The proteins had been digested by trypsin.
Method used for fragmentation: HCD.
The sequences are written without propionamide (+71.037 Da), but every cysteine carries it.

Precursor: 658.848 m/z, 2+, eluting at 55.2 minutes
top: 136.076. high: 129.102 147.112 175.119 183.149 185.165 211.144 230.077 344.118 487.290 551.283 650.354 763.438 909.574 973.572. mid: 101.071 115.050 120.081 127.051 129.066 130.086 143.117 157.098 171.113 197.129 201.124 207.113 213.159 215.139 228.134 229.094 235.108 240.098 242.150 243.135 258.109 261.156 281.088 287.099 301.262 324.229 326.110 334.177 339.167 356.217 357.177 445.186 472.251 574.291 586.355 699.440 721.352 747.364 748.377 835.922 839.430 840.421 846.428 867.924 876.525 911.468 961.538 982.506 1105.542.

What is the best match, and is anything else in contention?
GGGGDPILVGM[Oxidation]TVK (0.99)

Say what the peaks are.
y1	147.112
y5	551.283
y6	650.354
y7	763.438
y8	876.525
y9	973.572
y9^2	487.290
b2	115.050
b4	229.094
b5	344.118
y1-H2O	129.102
y1-NH3	130.086
y6-CH4SO	586.355
y7-CH4SO	699.440
y9-CH4SO	909.574
b5-H2O	326.110
int(GGD)	230.077
int(GGGD)	287.099
int(PIL)	324.229

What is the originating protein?
Eukaryotic translation initiation factor 5B (PANT1444_LOCUS17996, A0A7S0HY01, Phaeocystis antarctica), residues 629 to 642; number of other genes with the same peptide: 1.

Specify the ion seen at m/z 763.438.
The ion at m/z 763.438 is y7, corresponding to the last 7 residues (LVGMTVK), charge 1+.